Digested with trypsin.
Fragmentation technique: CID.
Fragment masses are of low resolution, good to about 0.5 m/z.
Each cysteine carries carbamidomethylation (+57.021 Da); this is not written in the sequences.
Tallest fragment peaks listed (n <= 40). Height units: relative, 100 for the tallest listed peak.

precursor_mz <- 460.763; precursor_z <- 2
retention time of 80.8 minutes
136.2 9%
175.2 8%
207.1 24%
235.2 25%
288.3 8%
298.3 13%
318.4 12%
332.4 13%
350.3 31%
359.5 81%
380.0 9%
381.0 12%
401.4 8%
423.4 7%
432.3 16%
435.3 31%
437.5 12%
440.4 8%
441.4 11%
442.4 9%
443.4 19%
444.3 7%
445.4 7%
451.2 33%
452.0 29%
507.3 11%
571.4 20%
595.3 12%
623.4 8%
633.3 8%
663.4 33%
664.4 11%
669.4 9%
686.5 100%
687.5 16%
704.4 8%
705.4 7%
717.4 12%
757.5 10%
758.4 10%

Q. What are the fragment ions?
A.
- y1 +R, 175.2
- y2 +L, 288.3
- y3 +L, 401.4
- y5 +IG, 571.4
- y6 +D, 686.5
- y7 +A, 757.5
- b2 +YA, 235.2
- b3 +D, 350.3
- b6 +IGL, 633.3
- y4-H2O, 440.4
- y4-NH3, 441.4
- a2, 207.1
- y6 iso1, 687.5

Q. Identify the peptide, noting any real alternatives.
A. YADIGLLR
Conf.: 99%

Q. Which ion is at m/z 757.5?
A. The m/z 757.5 peak is y7, meaning the last 7 residues (ADIGLLR), charge 1+.

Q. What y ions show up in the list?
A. y1, y2, y3, y5, y6 and y7.

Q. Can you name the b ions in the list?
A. b2, b3 and b6.

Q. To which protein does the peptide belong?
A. Novel STAND NTPase 3 domain-containing protein (A0A8W8IGG2), residues 422 to 429.